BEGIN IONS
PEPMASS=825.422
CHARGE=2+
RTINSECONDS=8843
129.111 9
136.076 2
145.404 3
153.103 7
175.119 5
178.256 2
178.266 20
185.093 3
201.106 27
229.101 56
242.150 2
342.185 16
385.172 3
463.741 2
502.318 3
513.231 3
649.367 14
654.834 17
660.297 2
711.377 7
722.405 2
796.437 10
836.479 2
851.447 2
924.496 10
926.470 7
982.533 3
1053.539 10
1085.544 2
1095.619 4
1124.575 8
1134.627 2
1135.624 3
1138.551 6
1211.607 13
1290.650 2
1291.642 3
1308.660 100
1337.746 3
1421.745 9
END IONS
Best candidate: PMLPSAEQFPYTLR (very high, 99%)
Matched intensity: 79% | Backbone bonds with an ion: 9 of 13 | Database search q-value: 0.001 | Protein: Polyribonucleotide nucleotidyltransferase (pnp, Q2KE00) | Residues: 414-427 | Organism: Rhizobium etli | Residues the ladder does not order: P1-M2, P10-L13
Peaks accounted for: 136.076 is imm Y, 175.119 is y1, 185.093 is int(PS), 201.106 is a2, 229.101 is b2, 342.185 is b3, 385.172 is int(PSAE), 513.231 is int(PSAEQ), 649.367 is y5, 654.834 is y11++, 660.297 is int(PSAEQF), 711.377 is y12++, 796.437 is y6, 924.496 is y7, 1053.539 is y8, 1124.575 is y9, 1211.607 is y10, 1290.650 is y11-H2O, 1291.642 is y11-NH3, 1308.660 is y11, 1421.745 is y12

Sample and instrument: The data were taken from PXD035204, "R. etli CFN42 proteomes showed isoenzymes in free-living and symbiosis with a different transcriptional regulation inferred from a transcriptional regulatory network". The biological material was derived from Rhizobium etli CFN 42. Sample conditions: strain: CFN42; material: free-living cells; setting: free-living culture; time: 6 h growth; medium: minimal medium with ammonium chloride and succinate. The proteins underwent trypsin digestion. The instrument in this experiment was LTQ; ions were fragmented by HCD.